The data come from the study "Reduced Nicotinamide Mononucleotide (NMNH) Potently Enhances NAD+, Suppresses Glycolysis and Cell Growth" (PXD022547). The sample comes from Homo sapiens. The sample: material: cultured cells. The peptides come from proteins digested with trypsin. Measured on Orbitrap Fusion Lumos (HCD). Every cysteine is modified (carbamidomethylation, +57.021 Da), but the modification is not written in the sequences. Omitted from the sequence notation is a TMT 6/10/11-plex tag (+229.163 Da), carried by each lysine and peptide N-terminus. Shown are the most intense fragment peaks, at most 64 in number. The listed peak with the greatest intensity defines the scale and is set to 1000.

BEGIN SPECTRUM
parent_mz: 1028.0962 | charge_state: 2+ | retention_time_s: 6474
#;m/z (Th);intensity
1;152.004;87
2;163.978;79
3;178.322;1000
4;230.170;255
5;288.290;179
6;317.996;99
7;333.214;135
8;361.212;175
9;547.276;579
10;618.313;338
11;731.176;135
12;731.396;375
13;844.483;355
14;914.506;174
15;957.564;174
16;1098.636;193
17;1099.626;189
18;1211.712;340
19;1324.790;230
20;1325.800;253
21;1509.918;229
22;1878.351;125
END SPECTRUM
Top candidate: MADAIILAIAGGQELLAR
How sure: probable, 90%
Molecular formula: C88[13C]4H160N23[15N]O26S | Precursor mass error: +0.9 ppm | Intensity explained: 63% | Organism: Homo sapiens | Observed mass: 2054.178 Da
Fragment annotation: 230.170 (intact tag); 333.214 (a1); 361.212 (b1); 547.276 (b3); 618.313 (b4); 731.396 (b5); 844.483 (b6); 914.506 (y9); 957.564 (b7); 1098.636 (y11); 1211.712 (y12); 1324.790 (y13); 1325.800 (y13 M+1)